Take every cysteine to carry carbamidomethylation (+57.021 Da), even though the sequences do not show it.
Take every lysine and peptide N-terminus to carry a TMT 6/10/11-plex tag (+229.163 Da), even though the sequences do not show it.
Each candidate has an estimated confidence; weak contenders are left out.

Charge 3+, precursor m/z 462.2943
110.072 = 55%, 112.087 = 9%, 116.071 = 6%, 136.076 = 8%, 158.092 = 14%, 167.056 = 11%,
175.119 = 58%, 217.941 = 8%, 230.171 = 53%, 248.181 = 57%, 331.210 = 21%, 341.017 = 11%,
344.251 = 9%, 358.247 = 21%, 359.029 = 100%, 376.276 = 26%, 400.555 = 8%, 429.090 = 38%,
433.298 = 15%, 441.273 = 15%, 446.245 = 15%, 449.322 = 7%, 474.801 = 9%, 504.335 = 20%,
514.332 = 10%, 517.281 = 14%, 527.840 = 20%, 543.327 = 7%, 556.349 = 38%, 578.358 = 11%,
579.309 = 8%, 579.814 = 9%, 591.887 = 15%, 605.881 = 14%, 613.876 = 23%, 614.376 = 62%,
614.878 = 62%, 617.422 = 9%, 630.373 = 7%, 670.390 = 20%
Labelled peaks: 175.119 y1; 230.171 whole tag; 556.349 b6 2+; 358.247 b2 2+; 331.210 y3; 670.390 y6; 527.840 b5 2+; 605.881 b7 2+; 158.092 y1-NH3; 514.332 y7 2+; 112.087 imm R-NH3
Putative peptide: QKPIEGVR [95%]
Modified residues: only the fixed ones
Formula: C56[13C]8H111N15[15N]2O16
Calculated monoisotopic mass: 1383.8604 Da
Matched intensity: 30%
Precursor neutral mass: 1383.861 Da
Order taken from the database: P3-E5

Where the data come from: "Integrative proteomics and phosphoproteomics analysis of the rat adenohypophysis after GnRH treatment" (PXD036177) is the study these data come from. Source organism: Rattus norvegicus. The sample: material: adenohypophysis; multiplexed conditions: negative control and GnRH (gonadorelin) treated. The proteins were cleaved with trypsin. Spectra from Q Exactive HF, fragmentation method HCD.